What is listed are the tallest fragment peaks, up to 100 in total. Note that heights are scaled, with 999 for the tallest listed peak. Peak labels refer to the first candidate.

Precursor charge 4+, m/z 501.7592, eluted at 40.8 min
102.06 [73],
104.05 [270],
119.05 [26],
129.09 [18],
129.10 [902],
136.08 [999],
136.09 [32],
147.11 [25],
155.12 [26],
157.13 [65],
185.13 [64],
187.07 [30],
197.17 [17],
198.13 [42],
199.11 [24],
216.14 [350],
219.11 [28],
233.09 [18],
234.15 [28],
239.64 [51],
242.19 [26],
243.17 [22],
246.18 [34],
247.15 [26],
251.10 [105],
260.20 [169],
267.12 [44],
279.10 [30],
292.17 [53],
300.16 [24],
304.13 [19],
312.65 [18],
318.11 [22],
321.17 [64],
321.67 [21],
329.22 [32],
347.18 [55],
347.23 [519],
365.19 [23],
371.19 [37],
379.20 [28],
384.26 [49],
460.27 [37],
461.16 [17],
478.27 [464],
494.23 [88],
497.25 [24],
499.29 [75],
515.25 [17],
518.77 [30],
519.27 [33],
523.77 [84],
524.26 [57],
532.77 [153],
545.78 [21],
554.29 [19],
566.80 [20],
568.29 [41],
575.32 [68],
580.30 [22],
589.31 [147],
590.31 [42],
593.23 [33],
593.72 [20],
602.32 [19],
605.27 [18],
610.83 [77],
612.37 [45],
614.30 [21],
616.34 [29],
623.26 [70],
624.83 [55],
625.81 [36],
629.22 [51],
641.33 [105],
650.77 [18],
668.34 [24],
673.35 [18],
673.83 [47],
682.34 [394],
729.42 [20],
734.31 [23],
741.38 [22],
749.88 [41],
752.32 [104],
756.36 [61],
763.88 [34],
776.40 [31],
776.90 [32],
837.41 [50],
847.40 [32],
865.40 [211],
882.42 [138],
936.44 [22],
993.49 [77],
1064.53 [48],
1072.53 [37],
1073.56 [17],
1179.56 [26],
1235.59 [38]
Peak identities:
  260.20 y2 +KL
  347.23 y3 +S
  478.27 y4 +M
  239.64 y4^2+
  641.33 y5 +Y
  321.17 y5^2+
  756.36 y6 +D
  292.17 b2 +KY
  379.20 b3 +S
  494.23 b4 +D
  623.26 b5 +E
  752.32 b6 +E
  865.40 b7 +L
  993.49 b8 +K
  497.25 b8^2+
  1064.53 b9 +A
  532.77 b9^2+
  589.31 b10^2+ +L
  624.83 b11^2+ +A
  682.34 b12^2+ +D
  763.88 b13^2+ +Y
  242.19 y2-18
  243.17 y2-17
  329.22 y3-18
  460.27 y4-18
  312.65 y5-17^2+
  605.27 b5-18
  734.31 b6-18
  847.40 b7-18
  523.77 b9-18^2+
  524.26 b9-17^2+
  580.30 b10-18^2+
  673.35 b12-18^2+
  673.83 b12-17^2+
  157.13 AL-28 internal
  185.13 AL internal
  187.07 AD internal
  198.13 SK-18 internal
  216.14 SK internal
  233.09 YS-18 internal
  251.10 YS internal
  279.10 DY internal
  300.16 LAD internal
  347.18 MSK internal
  371.19 ALAD internal
  384.26 KALA internal
  102.06 imm(E)
  104.05 imm(M)
  136.08 imm(Y)
Candidate: KYSDEELKALADYMSKL, probability 99%
PTMs: none | Elemental formula: C89H142N20O30S | Intensity explained: 69% | Bonds covered: 14 of 16 | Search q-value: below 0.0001

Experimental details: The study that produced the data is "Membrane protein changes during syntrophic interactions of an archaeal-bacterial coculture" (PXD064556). The study's record names Nitratidesulfovibrio vulgaris str. Hildenborough and Methanococcus maripaludis S2. Proteins were cut into peptides with trypsin. Spectra were recorded on Orbitrap Exploris 480 using HCD fragmentation.